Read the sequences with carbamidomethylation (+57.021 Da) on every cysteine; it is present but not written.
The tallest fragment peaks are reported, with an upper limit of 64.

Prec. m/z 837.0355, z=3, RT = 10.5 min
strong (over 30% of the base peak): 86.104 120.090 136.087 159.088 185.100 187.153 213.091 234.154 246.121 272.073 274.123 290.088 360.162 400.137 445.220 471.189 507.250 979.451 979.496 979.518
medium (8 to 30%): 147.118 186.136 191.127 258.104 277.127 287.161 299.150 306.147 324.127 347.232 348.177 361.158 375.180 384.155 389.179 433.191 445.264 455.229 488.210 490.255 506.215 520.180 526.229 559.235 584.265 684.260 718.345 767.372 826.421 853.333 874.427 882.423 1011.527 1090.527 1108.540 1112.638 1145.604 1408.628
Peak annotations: 347.232: y3+ | 507.250: y4+ | 882.423: y7+ | 979.496: y8+ | 490.255: y8++ | 1108.540: y9+ | 1090.527: y9-H2O+ | 506.215: b5-H2O+
Shortlist:
1. TGSMFAFEQCEIEPDFLCLSK 0.90
Formula: C110H165N25O36S3 | Monoisotopic mass: 2508.1011 Da | Intensity explained: 12% | Bonds covered: 5 of 20 | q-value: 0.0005 | Protein: Adenosylmethionine-8-amino-7-oxononanoate aminotransferase (bioA, A0ABD4B529) | Residues: 254-274 | Order taken from the database: T1-I12, D15-L17, L19-K21

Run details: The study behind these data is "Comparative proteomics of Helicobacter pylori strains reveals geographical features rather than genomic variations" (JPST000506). Sample conditions: organism: Helicobacter pylori. Protease: trypsin.